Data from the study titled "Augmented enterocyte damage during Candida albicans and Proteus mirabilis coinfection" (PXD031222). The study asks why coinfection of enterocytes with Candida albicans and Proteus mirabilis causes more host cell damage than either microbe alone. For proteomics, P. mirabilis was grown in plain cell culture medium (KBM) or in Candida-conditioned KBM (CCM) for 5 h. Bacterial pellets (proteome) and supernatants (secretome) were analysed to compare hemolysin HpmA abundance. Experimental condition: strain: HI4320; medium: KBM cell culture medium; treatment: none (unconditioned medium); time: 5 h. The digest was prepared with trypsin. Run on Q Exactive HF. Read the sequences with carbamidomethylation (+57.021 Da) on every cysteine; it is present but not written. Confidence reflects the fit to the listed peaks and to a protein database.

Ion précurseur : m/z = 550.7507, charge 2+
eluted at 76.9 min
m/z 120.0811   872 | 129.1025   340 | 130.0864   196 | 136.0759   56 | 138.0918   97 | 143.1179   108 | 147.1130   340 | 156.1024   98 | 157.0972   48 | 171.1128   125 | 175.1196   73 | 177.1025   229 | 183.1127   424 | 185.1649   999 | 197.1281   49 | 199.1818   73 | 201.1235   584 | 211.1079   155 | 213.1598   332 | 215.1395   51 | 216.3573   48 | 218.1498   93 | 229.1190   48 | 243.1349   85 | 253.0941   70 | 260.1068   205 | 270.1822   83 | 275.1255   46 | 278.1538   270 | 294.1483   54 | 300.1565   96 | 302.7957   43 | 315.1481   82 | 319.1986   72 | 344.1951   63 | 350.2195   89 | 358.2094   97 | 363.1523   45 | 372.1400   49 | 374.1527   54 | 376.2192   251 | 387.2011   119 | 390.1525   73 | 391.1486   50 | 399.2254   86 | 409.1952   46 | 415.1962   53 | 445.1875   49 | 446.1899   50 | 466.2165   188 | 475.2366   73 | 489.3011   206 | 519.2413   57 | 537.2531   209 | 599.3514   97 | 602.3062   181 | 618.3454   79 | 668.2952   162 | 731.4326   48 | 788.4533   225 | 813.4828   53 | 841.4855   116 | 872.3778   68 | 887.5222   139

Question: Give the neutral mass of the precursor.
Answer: Take the m/z, subtract 1.00728, multiply what remains by 2, and you get 1099.487 Da.

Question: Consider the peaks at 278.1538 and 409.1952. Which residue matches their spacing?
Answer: The residue mass of methionine (M) is 131.0405, which matches the gap of 131.0414.

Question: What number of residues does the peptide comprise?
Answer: Length: 10 residues.

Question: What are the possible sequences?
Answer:
  EVGFMAGMMK: confident

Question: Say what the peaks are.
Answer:
mz,ion
120.0811,imm. F
129.1025,y1-H2O+
130.0864,y1-NH3+
147.1130,y1+
201.1235,a2+
211.1079,b2-H2O+
229.1190,b2+
260.1068,internal MAG
278.1538,y2+
391.1486,internal MAGM
409.1952,y3+
415.1962,b4-H2O+
466.2165,y4+
537.2531,y5+
668.2952,y6+
872.3778,y8+
Likely also present: LVVGLEIGTAK [z=2] - b2+ 213.1598, y2+ 218.1498, y3+ 319.1986, y4+ 376.2192, y5+ 489.3011, y6+ 618.3454, y7+ 731.4326, y8+ 788.4533, y9+ 887.5222